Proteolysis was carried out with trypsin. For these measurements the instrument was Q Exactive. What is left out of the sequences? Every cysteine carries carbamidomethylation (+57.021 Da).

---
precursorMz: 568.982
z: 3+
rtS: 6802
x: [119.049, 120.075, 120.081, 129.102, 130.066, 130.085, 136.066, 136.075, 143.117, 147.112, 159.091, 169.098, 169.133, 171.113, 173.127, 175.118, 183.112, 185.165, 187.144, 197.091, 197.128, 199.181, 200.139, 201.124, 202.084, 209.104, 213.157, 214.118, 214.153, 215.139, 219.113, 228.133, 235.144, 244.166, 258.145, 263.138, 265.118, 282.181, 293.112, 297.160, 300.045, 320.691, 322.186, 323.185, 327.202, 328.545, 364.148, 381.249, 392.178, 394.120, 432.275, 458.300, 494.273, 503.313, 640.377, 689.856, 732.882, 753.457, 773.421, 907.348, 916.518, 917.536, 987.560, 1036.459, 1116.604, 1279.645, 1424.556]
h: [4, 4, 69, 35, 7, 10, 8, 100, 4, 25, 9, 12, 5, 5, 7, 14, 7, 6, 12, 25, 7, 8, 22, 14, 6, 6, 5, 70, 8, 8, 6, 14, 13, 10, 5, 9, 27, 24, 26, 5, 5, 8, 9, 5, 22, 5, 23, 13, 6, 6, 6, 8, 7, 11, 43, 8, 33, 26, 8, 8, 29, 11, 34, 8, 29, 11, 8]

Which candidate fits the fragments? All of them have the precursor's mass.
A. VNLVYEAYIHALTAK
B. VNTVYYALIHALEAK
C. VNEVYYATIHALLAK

Which one? A, VNLVYEAYIHALTAK. Counting the matched b and y ions gives 12 for A, 2 for B and 2 for C.

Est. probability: 0.99
Fragment matches: y(1) at 147.112 | y(4) at 432.275 | y(5) at 503.313 | y(6) at 640.377 | y(6)(2+) at 320.691 | y(7) at 753.457 | y(8) at 916.518 | y(9) at 987.560 | y(10) at 1116.604 | y(11) at 1279.645 | b(2) at 214.118 | b(3) at 327.202 | y(1)-H2O at 129.102 | y(1)-NH3 at 130.085 | y(2)-H2O at 200.139 | y(2)-NH3 at 201.124 | b(2)-NH3 at 197.091 | int. LV-CO at 185.165 | int. LT-CO at 187.144 | int. LT-H2O at 197.128 | int. HA at 209.104 | int. LV at 213.157 | int. LT at 215.139 | int. NL at 228.133 | int. VY-CO at 235.144 | int. VY at 263.138 | int. YE-CO at 265.118 | int. YE at 293.112 | int. IHA at 322.186 | int. YEA at 364.148 | int. VYE at 392.178 | immonium Y at 136.075